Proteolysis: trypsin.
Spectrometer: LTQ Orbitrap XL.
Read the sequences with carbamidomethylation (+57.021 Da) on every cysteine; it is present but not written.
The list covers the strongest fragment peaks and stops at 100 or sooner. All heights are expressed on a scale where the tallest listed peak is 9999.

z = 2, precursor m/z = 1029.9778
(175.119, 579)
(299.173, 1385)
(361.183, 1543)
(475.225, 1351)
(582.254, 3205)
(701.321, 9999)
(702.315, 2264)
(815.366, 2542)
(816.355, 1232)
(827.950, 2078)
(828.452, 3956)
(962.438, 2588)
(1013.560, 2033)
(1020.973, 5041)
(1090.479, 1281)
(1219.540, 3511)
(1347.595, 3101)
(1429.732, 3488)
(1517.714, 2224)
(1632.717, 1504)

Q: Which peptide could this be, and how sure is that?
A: QGLQDGLQEQFNPENGER
Probability: 99%

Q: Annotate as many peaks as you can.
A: 175.119 [y1]; 299.173 [b3]; 361.183 [y3]; 475.225 [y4]; 582.254 [b6-NH3]; 701.321 [y6]; 815.366 [y7]; 962.438 [y8]; 1020.973 [prec-H2O++]; 1090.479 [y9]; 1219.540 [y10]; 1347.595 [y11]; 1517.714 [y13]; 1632.717 [y14]